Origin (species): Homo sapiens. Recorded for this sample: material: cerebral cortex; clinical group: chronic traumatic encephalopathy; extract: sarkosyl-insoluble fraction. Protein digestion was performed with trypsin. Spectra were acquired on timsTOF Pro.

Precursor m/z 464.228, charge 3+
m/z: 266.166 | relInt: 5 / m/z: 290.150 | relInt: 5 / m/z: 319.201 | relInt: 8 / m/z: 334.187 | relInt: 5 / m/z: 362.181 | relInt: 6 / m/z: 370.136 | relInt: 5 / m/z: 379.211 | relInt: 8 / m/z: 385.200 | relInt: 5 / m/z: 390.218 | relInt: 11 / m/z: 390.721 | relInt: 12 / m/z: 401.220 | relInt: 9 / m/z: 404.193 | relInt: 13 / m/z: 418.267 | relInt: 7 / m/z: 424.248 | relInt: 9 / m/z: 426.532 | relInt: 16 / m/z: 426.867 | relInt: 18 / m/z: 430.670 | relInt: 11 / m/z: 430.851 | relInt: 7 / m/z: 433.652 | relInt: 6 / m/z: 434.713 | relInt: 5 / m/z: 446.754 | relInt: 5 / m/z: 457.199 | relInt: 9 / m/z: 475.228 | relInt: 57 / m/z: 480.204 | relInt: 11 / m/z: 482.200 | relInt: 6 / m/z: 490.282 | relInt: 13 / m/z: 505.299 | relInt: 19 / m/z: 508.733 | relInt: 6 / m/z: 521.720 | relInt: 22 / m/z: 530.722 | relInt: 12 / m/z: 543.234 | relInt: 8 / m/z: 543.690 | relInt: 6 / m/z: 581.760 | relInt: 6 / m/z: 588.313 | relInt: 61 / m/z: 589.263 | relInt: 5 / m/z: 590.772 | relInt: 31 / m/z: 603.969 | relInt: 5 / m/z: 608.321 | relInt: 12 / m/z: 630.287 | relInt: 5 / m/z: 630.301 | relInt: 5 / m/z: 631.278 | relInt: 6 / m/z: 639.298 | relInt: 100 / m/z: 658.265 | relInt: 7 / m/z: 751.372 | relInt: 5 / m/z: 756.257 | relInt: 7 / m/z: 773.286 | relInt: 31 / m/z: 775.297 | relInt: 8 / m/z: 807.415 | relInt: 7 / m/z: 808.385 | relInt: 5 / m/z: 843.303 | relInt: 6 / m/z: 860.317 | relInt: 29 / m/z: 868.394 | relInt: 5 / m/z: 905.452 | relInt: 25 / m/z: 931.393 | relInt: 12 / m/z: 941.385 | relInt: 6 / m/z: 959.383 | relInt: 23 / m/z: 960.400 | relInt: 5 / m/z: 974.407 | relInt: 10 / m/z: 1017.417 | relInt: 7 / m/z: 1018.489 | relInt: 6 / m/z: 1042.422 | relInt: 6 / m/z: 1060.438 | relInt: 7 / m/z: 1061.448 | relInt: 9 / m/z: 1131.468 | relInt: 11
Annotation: y3 +TAK (319.201), y4 +V (418.267), y5 +S (505.299), y10(2+) (590.772), y11(2+) +P (639.298), y11(3+) (426.532), y10-18(2+) (581.760), y11-18(2+) (630.287), internal-PC(+71.04)RDD (658.265), y11(3+) iso1 (426.867)
Best candidate: LPC(+71.04)RDDDSVTAK
P(correct): 90%
Lower-ranked matches: none
Modified residues: propionamide on C3
Elemental formula: C56H95N17O22S
Calculated mass: 1389.6558 Da
Intensity explained: 27%
Bonds covered: 5 of 11
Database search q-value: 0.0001
Source protein: ARF GTPase-activating protein GIT2 (GIT2, Q14161)
Residues: 120-131
Order taken from the database: C3-D7, T10-K12